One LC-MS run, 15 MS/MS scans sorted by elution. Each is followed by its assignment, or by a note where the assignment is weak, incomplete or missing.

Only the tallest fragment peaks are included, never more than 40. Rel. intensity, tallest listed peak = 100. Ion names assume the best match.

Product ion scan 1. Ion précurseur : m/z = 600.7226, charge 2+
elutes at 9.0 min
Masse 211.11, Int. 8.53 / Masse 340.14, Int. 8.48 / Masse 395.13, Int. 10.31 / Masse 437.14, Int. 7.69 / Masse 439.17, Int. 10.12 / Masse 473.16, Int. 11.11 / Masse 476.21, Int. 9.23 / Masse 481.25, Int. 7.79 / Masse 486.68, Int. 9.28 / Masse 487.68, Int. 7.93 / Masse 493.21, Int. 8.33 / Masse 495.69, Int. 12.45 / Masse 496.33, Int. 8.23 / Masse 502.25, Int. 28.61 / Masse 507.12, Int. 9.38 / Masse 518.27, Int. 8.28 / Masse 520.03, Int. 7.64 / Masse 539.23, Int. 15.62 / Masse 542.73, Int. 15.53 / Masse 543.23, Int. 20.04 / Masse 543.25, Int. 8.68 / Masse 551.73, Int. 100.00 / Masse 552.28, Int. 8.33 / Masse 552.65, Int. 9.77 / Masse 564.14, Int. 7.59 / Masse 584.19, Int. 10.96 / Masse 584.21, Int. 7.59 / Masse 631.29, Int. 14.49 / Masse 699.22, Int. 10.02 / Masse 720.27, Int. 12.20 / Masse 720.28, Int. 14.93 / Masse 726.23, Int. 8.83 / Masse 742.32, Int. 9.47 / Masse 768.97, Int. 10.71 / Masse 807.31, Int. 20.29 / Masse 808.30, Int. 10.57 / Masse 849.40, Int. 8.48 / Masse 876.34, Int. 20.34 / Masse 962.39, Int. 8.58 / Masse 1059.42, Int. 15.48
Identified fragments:
502.25	y4+
631.29	y5+
962.39	y8+
742.32	y6-H2O+
551.73	precursor-H3PO4++
Putative peptide: AS(+79.97)DSEEPEEK - 0.80; or ASDS(+79.97)EEPEEK - 0.05
Same sequence; the site is what is uncertain.
Protein match: Endoplasmic reticulum junction formation protein lunapark (LNPK, Q9C0E8)
Organism: Homo sapiens
Neutral mass: 1199.431 Da

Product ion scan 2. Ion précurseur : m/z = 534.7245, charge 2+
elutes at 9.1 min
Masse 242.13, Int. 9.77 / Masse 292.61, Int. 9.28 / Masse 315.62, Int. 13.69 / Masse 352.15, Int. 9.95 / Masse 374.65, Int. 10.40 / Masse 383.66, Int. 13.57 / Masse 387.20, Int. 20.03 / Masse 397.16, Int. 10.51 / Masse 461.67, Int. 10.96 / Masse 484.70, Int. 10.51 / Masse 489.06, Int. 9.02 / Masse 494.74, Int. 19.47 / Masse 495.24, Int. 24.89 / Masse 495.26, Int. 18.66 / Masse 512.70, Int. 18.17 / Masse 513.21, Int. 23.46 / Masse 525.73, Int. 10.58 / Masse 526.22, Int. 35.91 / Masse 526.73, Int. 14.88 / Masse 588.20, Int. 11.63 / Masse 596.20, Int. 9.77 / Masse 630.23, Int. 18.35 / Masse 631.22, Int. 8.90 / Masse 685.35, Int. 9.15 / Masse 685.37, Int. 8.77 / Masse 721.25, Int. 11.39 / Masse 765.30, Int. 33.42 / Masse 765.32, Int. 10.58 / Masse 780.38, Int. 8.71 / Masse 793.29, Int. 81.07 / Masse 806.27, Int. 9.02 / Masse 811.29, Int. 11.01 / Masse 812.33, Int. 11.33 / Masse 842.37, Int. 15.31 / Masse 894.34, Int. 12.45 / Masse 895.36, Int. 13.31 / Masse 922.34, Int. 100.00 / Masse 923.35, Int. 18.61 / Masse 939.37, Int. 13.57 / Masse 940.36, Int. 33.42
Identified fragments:
811.29	y5+
387.20	b3+
630.23	b4+
315.62	b4++
793.29	b5+
397.16	b5++
922.34	b6+
461.67	b6++
765.30	a5+
894.34	a6+
525.73	precursor-H2O++
526.22	precursor-NH3++
Putative peptide: TREY(+79.97)YEK - 0.90
Theoretical neutral mass: 1067.4325 Da
Protein match: Nuclear receptor corepressor 1 (NCOR1, O75376)
Organism: Homo sapiens
Neutral mass: 1067.434 Da

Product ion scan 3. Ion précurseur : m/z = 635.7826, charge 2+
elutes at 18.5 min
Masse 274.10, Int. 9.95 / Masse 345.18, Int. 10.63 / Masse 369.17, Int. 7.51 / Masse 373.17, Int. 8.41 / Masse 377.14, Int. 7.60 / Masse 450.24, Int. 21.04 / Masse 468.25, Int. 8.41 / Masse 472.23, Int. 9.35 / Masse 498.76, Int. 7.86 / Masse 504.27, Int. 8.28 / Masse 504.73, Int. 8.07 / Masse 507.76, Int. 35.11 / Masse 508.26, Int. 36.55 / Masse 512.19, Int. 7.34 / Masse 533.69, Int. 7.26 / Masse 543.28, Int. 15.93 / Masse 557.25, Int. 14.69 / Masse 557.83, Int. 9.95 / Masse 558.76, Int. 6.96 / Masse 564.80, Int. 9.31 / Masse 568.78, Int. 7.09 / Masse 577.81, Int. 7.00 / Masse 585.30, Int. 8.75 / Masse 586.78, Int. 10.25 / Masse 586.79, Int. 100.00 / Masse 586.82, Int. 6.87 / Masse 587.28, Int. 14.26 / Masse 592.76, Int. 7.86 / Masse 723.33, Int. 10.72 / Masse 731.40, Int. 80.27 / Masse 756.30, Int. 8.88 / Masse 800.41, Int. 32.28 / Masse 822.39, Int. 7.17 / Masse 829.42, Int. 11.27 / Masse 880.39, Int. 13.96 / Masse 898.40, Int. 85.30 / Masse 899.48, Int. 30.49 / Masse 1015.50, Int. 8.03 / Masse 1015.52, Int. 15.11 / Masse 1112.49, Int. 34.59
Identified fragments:
731.40	y7+
898.40	y8+
1112.49	y10+
274.10	b3+
373.17	b4+
800.41	y8-H3PO4+
899.48	y9-H3PO4+
450.24	y9-H3PO4++
507.76	y10-H3PO4++
543.28	y11-H3PO4++
586.79	precursor-H3PO4++
508.26	y10-H3PO4++ isotope
Putative peptide: SADVS(+79.97)PTTEGVK - 0.90
Theoretical neutral mass: 1269.5490 Da
Protein match: Tripartite motif-containing protein 2 (TRIM2, Q9C040)
Organism: Homo sapiens
Neutral mass: 1269.551 Da

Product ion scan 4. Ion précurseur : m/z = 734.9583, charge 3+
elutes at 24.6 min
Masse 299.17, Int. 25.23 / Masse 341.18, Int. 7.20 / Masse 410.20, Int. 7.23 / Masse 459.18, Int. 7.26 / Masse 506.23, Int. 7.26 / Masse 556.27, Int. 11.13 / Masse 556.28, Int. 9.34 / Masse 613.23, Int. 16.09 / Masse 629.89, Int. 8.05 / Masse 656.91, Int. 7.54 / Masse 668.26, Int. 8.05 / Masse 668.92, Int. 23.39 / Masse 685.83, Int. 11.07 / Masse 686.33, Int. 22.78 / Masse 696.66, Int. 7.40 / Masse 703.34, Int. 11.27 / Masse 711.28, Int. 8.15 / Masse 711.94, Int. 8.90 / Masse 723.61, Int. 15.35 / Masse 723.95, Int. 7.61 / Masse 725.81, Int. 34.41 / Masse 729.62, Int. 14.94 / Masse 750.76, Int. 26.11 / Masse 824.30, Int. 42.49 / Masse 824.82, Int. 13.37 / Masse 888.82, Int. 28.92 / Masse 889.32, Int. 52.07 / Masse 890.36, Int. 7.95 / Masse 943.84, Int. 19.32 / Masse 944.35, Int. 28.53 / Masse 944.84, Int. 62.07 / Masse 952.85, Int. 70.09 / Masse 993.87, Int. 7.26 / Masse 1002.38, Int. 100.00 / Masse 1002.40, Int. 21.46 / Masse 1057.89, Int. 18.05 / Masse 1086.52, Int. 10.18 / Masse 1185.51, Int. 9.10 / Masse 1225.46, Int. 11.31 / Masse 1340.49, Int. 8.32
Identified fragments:
1225.46	y9+
613.23	y9++
1340.49	y10+
750.76	y11++
824.30	y12++
888.82	y13++
952.85	y14++
1002.38	y15++
299.17	b3+
556.27	b5+
703.34	b6+
943.84	y14-H2O++
993.87	y15-NH3++
1057.89	y16-NH3++
410.20	b4-NH3+
889.32	y13++ isotope
944.35	y14-H2O++ isotope
Putative peptide: AQVQEFC(+57.02)DY(+79.97)GTKEEC(+57.02)MK - 0.90
Theoretical neutral mass: 2201.8469 Da
Protein match: N(6)-adenosine-methyltransferase catalytic subunit METTL3 (METTL3, Q86U44)
Organism: Homo sapiens
Neutral mass: 2201.853 Da

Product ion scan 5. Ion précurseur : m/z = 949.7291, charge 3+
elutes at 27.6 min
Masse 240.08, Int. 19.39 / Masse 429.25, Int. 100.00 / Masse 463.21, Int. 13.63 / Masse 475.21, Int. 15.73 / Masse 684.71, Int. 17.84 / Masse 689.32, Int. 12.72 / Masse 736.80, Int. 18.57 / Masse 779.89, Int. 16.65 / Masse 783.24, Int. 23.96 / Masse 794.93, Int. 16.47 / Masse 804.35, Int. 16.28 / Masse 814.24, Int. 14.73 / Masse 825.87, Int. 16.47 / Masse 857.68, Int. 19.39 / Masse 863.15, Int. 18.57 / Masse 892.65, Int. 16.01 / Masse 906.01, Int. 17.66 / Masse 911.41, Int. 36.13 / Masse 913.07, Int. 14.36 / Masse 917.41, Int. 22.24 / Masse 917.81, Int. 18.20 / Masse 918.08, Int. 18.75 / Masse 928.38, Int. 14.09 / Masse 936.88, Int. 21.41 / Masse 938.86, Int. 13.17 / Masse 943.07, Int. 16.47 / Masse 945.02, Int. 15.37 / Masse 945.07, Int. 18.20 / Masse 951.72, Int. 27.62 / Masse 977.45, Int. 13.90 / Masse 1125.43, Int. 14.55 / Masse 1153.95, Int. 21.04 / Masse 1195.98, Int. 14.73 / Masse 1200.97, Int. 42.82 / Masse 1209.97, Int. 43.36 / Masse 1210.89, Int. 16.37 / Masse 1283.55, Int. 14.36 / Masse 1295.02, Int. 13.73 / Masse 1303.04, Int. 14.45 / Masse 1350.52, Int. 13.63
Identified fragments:
429.25	y4+
736.80	y13++
1200.97	y22++
1209.97	b22++
Putative peptide: FLADEDREPGSSASSDTEEDS(+79.97)LPANK - 0.15; or FLADEDREPGSSASS(+79.97)DTEEDSLPANK - 0.10; or FLADEDREPGSSAS(+79.97)SDTEEDSLPANK - 0.10; or FLADEDREPGSS(+79.97)ASSDTEEDSLPANK - 0.10
Same sequence; the site is what is uncertain.
Neutral mass: 2846.165 Da

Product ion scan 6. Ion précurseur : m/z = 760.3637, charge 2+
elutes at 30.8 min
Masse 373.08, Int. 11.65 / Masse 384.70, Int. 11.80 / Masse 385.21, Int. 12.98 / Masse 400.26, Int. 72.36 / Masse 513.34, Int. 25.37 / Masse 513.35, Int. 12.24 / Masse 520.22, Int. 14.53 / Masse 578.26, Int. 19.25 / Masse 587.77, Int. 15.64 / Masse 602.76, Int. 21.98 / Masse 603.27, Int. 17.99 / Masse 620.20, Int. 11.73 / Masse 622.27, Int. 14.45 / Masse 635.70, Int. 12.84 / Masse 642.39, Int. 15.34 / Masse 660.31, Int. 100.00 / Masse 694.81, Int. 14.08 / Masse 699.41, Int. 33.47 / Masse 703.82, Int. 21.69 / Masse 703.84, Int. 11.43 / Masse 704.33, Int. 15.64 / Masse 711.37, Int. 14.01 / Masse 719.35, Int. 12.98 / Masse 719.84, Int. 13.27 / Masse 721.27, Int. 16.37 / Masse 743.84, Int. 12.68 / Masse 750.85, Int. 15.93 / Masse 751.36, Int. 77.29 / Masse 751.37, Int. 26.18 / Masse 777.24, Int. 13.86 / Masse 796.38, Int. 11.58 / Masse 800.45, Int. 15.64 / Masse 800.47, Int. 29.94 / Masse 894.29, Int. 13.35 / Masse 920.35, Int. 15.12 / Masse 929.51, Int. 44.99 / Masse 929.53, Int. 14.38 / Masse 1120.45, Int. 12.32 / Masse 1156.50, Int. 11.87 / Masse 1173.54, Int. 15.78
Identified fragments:
400.26	y3+
513.35	y4+
642.39	y5+
699.41	y6+
800.47	y7+
929.51	y8+
660.31	y10++
703.82	y11++
1120.45	b9+
578.26	y9-NH3++
694.81	y11-H2O++
711.37	precursor-H3PO4++
751.36	precursor-H2O++
373.08	int Y(+79.97)E
Putative peptide: LSFY(+79.97)ETGEIPRK - 0.95; or LS(+79.97)FYETGEIPRK - 0.05
Same sequence; the site is what is uncertain.
Theoretical neutral mass: 1518.7120 Da
Protein match: Nucleolar protein 56 (NOP56, O00567)
Organism: Homo sapiens
Neutral mass: 1518.713 Da

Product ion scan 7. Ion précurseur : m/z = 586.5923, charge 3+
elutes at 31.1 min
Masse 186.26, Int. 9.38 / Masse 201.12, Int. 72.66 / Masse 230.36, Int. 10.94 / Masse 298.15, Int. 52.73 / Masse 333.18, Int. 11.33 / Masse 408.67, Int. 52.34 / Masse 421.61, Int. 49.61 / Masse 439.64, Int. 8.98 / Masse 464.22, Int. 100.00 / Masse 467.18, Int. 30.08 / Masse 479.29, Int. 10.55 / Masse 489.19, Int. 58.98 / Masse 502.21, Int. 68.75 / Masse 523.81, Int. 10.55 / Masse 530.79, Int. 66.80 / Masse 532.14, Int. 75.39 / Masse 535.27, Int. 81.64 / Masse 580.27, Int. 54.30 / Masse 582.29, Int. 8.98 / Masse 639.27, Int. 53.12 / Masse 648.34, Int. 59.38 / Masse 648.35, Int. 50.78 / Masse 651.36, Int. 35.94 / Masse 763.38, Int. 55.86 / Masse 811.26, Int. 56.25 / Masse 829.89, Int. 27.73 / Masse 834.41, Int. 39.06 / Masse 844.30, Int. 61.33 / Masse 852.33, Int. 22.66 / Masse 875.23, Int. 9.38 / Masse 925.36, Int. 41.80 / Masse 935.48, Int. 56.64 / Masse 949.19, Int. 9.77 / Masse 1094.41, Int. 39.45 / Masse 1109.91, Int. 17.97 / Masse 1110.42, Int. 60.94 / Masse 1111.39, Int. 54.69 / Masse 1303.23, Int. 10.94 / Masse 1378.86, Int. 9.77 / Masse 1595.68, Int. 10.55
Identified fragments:
333.18	y3+
464.22	y4+
535.27	y5+
648.35	y6+
763.38	y7+
834.41	y8+
467.18	b4+
580.27	b5+
1110.42	b9+
489.19	b8-H2O++
Putative peptide: EEHAIY(+79.97)TADLAMGTR - 0.98
Theoretical neutral mass: 1756.7492 Da
Protein match: TERF1-interacting nuclear factor 2 (TINF2, Q9BSI4)
Organism: Homo sapiens
Neutral mass: 1756.755 Da

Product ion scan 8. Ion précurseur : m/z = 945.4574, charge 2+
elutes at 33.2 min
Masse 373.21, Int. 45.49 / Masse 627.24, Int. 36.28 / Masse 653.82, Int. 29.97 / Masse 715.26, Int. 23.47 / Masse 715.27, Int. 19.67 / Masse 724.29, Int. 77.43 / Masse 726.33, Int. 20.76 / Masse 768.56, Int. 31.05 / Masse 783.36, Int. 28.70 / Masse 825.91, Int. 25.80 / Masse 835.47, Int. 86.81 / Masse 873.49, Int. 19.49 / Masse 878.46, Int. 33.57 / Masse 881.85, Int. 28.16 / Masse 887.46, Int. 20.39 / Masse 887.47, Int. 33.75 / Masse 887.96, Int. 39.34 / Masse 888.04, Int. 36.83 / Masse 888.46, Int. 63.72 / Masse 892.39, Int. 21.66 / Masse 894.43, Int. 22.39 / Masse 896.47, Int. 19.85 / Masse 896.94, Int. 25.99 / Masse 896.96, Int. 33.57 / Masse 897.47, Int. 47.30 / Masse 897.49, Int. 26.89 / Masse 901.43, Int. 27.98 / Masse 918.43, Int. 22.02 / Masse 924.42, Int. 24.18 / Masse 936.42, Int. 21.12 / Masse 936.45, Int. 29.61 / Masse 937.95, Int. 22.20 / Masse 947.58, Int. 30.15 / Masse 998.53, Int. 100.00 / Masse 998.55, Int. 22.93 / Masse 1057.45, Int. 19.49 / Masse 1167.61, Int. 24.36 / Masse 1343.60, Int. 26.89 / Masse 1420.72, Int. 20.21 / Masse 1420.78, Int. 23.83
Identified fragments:
373.21	y3+
627.24	y5+
724.29	y6+
892.39	y8+
835.47	b7+
998.53	b8+
896.47	precursor-H3PO4++
936.45	precursor-H2O++
896.96	precursor-H3PO4++ isotope
Putative peptide: LTIQEHLYPAPSS(+79.97)PEK - 0.85
Theoretical neutral mass: 1888.8972 Da
Protein match: Protein FAM171A1 (FAM171A1, Q5VUB5)
Organism: Homo sapiens
Neutral mass: 1888.900 Da

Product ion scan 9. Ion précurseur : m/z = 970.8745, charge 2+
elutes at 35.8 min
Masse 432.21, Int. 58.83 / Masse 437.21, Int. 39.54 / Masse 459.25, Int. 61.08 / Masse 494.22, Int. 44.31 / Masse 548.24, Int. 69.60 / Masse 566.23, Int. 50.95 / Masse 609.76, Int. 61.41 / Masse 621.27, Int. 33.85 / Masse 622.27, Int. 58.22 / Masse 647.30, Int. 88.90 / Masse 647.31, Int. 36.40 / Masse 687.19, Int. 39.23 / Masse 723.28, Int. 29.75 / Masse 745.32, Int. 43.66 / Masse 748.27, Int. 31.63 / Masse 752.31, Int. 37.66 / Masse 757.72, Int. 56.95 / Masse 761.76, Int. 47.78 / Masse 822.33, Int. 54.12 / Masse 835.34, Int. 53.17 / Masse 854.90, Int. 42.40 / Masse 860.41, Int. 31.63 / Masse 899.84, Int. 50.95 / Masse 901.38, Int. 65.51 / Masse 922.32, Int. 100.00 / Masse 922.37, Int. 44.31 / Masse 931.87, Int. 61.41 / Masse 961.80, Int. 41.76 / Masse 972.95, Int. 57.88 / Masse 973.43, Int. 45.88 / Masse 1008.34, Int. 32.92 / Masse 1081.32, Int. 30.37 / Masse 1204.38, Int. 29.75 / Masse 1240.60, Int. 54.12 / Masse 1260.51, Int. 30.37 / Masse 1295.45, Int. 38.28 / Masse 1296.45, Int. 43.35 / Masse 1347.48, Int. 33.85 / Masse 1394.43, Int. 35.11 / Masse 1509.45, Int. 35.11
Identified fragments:
494.22	y4+
1081.32	y7+
899.84	y13++
548.24	b5+
647.30	b6+
860.41	b8+
Putative peptide: AAEEFVNVY(+79.97)Y(+79.97)TTMDK - 0.65; or AAEEFVNVY(+79.97)YT(+79.97)TMDK - 0.10; or AAEEFVNVY(+79.97)YTT(+79.97)MDK - 0.05
Same sequence; the site is what is uncertain.
Protein match: NTF2-related export protein 1 (NXT1, Q9UKK6)
Organism: Homo sapiens
Neutral mass: 1939.734 Da

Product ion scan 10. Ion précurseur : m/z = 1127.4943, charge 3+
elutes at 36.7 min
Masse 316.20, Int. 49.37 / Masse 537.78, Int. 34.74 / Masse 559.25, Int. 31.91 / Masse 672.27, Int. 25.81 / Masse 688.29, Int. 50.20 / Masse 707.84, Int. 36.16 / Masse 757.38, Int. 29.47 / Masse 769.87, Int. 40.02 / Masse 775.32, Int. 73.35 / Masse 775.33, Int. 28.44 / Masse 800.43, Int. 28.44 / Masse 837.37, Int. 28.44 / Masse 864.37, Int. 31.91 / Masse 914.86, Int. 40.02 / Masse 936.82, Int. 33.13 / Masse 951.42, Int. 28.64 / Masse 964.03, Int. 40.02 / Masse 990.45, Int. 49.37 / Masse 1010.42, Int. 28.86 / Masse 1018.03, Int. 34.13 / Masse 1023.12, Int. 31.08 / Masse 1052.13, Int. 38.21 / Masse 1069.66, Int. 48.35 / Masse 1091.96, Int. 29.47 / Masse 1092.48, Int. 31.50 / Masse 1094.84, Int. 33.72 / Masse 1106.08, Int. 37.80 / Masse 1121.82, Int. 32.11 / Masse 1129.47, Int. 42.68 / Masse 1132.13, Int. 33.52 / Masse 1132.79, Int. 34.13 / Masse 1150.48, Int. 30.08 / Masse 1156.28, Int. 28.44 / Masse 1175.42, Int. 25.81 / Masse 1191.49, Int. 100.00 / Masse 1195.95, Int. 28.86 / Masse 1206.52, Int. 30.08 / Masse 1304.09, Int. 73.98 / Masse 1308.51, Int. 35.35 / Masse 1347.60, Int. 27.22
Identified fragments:
707.84	y13++
757.38	y14++
1091.96	y19++
688.29	b7+
775.32	b8+
1094.84	precursor-H3PO4+++
1121.82	precursor-NH3+++
Putative peptide: DISEGGESPVVQS(+79.97)DEEEVQVDTALATSHTDR - 0.40; or DISEGGESPVVQSDEEEVQVDTALATS(+79.97)HTDR - 0.05
Same sequence; the site is what is uncertain.
Neutral mass: 3379.461 Da

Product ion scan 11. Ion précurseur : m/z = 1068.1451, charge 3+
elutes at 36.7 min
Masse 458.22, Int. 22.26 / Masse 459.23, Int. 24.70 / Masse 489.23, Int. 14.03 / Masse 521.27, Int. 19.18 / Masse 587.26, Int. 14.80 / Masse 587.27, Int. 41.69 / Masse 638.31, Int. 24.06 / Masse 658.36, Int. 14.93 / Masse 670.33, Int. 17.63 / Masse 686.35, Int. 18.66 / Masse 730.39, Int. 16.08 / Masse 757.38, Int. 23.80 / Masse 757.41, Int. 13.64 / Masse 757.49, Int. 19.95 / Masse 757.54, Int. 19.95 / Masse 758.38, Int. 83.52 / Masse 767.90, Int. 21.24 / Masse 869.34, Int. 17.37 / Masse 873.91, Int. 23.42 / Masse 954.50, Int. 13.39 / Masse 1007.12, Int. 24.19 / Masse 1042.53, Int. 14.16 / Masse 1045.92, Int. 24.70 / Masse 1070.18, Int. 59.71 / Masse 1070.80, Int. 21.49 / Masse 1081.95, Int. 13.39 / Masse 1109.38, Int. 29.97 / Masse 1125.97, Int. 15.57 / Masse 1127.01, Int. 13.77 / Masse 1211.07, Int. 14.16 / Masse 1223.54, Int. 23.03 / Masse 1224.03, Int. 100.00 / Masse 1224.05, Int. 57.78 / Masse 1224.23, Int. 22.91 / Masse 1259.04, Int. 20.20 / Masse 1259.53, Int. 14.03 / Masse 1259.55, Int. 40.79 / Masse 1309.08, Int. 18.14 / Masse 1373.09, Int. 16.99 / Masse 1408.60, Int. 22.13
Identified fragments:
1081.95	y18++
1223.54	y21++
1259.04	y22++
1373.09	y24++
1408.60	y25++
458.22	b5+
587.26	b6+
686.35	b7+
757.38	b8+
1224.05	y21++ isotope
1259.55	y22++ isotope
Putative peptide: VSAEAEVAPVSPEVTQEVVEEHC(+57.02)AS(+79.97)PEDK - 0.60
Neutral mass: 3201.413 Da

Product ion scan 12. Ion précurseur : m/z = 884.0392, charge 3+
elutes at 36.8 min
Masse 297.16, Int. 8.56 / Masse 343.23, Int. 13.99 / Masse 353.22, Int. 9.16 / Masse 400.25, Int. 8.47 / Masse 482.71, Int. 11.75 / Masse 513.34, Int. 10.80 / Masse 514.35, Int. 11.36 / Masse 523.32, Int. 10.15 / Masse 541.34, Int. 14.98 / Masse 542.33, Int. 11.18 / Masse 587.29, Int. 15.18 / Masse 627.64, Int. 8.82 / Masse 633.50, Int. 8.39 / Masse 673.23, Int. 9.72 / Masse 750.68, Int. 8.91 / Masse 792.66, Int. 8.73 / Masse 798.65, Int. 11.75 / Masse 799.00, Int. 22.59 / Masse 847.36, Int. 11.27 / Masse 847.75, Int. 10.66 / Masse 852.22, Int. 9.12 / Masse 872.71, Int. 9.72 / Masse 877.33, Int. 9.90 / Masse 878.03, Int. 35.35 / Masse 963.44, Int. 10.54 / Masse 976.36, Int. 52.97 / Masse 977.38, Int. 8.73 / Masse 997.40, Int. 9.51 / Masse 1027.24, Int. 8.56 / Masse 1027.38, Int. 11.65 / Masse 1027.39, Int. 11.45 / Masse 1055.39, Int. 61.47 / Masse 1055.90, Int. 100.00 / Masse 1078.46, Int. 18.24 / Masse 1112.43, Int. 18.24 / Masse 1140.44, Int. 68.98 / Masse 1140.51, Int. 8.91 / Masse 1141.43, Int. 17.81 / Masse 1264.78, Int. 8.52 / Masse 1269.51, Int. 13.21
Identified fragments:
587.29	y5+
963.44	y8+
1078.46	y9+
976.36	y16++
1055.39	y18++
1140.44	y20++
541.34	b6+
353.22	b4-H2O+
523.32	b6-H2O+
513.34	a6+
878.03	precursor-H2O+++
1055.90	y18++ isotope
Putative peptide: IGSLGLGTGEDDDY(+79.97)VDDFNSTSHR - 0.90
Theoretical neutral mass: 2649.0868 Da
Protein match: Centrosomal protein 43 (CEP43, O95684)
Organism: Homo sapiens
Neutral mass: 2649.096 Da

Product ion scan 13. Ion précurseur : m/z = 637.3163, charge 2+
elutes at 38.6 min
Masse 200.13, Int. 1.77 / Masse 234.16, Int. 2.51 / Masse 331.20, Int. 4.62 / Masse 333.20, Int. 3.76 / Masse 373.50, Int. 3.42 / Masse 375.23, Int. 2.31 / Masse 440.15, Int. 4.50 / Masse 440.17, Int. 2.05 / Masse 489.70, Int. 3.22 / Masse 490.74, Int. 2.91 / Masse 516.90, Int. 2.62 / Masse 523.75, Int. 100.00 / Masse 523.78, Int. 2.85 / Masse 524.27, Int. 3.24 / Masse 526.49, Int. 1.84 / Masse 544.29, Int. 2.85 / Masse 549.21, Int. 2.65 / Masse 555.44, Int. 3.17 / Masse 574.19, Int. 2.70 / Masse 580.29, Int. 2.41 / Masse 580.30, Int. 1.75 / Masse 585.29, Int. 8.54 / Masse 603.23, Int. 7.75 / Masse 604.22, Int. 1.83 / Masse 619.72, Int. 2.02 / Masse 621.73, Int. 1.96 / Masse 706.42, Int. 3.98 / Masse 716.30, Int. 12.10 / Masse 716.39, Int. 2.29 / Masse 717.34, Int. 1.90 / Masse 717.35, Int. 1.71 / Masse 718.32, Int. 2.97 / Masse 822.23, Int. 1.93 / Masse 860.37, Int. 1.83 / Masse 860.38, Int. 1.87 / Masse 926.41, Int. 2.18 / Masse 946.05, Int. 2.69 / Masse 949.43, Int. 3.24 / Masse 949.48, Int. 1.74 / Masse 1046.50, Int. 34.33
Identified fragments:
331.20	y3+
706.42	y6+
949.43	y7+
1046.50	y8+
523.75	y8++
580.29	y9++
926.41	b7-NH3+
716.30	int PY(+79.97)VYI
Putative peptide: NLPY(+79.97)VYIPSK - 0.95
Theoretical neutral mass: 1272.6155 Da
Protein match: H/ACA ribonucleoprotein complex subunit 2 (NHP2, Q9NX24)
Organism: Homo sapiens
Neutral mass: 1272.618 Da

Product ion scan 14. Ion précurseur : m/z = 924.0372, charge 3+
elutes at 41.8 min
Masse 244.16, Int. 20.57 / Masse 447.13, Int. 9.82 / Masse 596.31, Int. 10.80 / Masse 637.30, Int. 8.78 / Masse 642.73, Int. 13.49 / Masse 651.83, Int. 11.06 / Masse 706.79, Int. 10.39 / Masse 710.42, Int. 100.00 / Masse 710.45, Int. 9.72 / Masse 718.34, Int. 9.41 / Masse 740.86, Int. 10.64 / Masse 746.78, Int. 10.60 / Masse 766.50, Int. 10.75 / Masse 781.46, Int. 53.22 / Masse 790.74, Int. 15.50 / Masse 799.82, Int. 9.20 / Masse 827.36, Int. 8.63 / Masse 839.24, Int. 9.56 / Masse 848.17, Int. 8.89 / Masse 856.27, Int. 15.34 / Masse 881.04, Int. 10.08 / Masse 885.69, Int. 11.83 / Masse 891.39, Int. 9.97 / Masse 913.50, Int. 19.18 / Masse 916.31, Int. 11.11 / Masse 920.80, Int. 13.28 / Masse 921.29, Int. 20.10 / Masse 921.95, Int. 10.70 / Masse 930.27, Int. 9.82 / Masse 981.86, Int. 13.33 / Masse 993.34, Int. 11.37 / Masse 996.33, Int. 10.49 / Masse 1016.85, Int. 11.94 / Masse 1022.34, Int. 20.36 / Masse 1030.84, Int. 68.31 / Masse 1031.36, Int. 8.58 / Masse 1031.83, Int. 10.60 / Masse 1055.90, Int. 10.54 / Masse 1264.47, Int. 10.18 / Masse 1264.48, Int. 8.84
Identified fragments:
244.16	y2+
710.42	y8+
781.46	y9+
447.13	b4+
790.74	b13++
856.27	b14++
1030.84	b17++
920.80	b15-H2O++
921.29	b15-NH3++
1022.34	b17-NH3++
Putative peptide: EDDSKDNDSESDY(+79.97)MFMAPGAGAIPK - 0.85
Theoretical neutral mass: 2769.0823 Da
Protein match: Insulin receptor substrate 4 (IRS4, O14654)
Organism: Homo sapiens
Neutral mass: 2769.090 Da

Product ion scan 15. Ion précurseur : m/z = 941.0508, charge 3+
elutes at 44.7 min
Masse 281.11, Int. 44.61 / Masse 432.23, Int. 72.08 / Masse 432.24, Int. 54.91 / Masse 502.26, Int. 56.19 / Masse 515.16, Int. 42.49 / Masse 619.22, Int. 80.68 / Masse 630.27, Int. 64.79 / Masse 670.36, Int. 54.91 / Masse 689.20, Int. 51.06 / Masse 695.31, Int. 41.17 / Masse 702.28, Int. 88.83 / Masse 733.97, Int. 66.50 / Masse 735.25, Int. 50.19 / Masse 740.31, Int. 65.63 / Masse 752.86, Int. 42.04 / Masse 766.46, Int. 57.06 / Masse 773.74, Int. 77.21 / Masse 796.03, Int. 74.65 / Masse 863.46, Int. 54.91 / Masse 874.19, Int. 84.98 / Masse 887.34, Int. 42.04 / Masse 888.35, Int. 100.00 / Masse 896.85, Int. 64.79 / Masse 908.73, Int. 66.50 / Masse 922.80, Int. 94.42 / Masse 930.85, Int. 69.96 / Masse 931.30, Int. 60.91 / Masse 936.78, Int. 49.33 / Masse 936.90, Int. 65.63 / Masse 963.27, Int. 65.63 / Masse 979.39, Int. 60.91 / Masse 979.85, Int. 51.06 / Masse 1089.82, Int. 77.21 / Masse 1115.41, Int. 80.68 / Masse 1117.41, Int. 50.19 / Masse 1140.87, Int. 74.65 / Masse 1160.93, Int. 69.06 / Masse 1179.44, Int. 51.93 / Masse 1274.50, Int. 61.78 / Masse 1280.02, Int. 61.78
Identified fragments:
863.46	y8+
432.23	y8++
1280.02	y21++
619.22	b4+
1115.41	b8+
979.85	b15++
1160.93	b19++
887.34	b14-H2O++
930.85	b15-H3PO4++
979.39	b16-H3PO4++
695.31	int PFHPTD
Putative peptide: FDIY(+79.97)DPFHPTDEAYS(+79.97)PPPAPEQK - 0.50; or FDIY(+79.97)DPFHPTDEAY(+79.97)SPPPAPEQK - 0.30
Same sequence; the site is what is uncertain.
Protein match: Splicing factor, arginine/serine-rich 19 (SCAF1, Q9H7N4)
Organism: Homo sapiens
Neutral mass: 2820.131 Da

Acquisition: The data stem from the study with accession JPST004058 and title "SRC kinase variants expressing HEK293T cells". The sample material stems from Homo sapiens. Lysate digested with EasyPep Mini kit; phosphopeptides enriched with High-Select TiO2 kit; LC-MS/MS. The sample: strain: HEK293T; material: cell lysate; extract: TiO2 phosphopeptide enrichment. Digestion: trypsin.